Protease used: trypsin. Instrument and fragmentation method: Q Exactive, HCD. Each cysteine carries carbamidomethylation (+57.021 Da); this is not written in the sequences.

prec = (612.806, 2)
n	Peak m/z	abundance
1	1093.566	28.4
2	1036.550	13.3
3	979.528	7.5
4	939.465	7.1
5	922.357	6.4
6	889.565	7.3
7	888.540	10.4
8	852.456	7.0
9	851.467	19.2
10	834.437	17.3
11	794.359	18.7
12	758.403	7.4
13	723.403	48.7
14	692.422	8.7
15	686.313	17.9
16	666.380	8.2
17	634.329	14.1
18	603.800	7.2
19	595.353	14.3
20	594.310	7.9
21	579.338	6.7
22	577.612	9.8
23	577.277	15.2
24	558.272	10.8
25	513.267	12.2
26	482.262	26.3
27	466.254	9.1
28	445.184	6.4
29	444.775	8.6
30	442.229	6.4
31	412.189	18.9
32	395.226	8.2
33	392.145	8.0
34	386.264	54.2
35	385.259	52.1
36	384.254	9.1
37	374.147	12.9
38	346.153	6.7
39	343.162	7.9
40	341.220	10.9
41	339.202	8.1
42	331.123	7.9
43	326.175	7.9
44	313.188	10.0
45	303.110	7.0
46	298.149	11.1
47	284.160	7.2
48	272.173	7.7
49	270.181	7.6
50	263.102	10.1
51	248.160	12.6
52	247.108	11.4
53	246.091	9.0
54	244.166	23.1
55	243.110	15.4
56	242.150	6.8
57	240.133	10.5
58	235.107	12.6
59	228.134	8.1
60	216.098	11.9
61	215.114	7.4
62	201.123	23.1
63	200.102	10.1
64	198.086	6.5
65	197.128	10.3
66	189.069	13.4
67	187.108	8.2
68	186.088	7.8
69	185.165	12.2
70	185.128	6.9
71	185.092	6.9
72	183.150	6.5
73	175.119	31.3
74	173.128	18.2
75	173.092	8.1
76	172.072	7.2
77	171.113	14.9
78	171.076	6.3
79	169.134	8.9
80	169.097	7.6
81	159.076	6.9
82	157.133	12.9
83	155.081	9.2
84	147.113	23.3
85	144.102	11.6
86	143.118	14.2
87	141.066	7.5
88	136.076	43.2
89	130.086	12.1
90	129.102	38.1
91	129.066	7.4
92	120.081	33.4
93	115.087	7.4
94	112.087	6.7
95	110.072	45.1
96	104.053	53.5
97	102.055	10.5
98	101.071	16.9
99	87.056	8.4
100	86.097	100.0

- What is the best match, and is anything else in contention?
    MGGGAQGALSFTK	secure, 99%

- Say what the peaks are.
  {"y1": 147.113, "y2": 248.160, "y3": 395.226, "y4": 482.262, "y5": 595.353, "y6": 666.380, "y7": 723.403, "y8": 851.467, "y10": 979.528, "y11": 1036.550, "y12": 1093.566, "b2": 189.069, "b3": 246.091, "b4": 303.110, "b5": 374.147, "y1-18": 129.102, "y1-17": 130.086, "y8-17": 834.437, "a5": 346.153, "precursor-18^2+": 603.800, "internal-GGG": 172.072, "internal-GGA": 186.088, "internal-GAL": 242.150, "internal-GGGA": 243.110, "Imm-L/I": 86.097, "Imm-Q": 101.071, "Imm-M": 104.053, "Imm-F": 120.081}